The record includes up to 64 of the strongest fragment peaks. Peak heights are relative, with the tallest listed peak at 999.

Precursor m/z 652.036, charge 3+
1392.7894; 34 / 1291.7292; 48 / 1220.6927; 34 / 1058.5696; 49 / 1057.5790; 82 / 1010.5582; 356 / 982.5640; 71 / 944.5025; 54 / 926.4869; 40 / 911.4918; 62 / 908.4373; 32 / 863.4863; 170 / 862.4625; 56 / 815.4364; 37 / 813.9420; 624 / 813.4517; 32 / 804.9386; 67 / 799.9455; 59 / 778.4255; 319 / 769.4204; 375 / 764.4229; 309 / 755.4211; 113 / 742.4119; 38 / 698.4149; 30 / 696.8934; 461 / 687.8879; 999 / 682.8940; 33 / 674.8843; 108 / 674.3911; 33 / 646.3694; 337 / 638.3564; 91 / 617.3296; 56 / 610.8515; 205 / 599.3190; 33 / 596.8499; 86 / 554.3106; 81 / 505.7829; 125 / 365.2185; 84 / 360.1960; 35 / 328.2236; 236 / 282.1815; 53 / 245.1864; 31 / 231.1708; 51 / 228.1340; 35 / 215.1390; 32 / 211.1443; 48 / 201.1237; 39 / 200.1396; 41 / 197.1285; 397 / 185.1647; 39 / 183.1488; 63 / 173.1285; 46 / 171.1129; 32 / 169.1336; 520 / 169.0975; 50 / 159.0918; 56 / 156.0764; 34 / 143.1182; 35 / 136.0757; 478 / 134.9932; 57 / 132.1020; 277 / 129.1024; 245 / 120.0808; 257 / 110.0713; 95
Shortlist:
* VPYPRIHFPLATYAPVI	99%
Modified residues: none
Explained intensity: 80%
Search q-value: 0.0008
Observed mass: 1953.086 Da
Peak annotations: imm. H (110.0713) | imm. F (120.0808) | y1 (132.1020) | imm. Y (136.0757) | int. AP (169.0975) | a2 (169.1336) | int. PL-CO (183.1488) | b2 (197.1285) | int. PL (211.1443) | y2 (231.1708) | int. PLA (282.1815) | y3 (328.2236) | b3 (360.1960) | b8^2+ (505.7829) | b9^2+ (554.3106) | b10^2+ (610.8515) | int. PLATYA (617.3296) | b11^2+ (646.3694) | b12-H2O^2+ (687.8879) | b12^2+ (696.8934) | int. PYPRIH (764.4229) | b13-H2O^2+ (769.4204) | b13^2+ (778.4255) | b14-H2O^2+ (804.9386) | b14^2+ (813.9420) | b15^2+ (862.4625) | b7 (863.4863) | a8 (982.5640) | b8 (1010.5582) | b10 (1220.6927) | b11 (1291.7292) | b12 (1392.7894)

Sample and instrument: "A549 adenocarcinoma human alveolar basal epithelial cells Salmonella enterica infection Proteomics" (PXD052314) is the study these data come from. The study covers Escherichia coli and Homo sapiens. Data were acquired on peptides that had not been treated with a protease. Mass spectrometer Orbitrap Exploris 480, fragmentation HCD.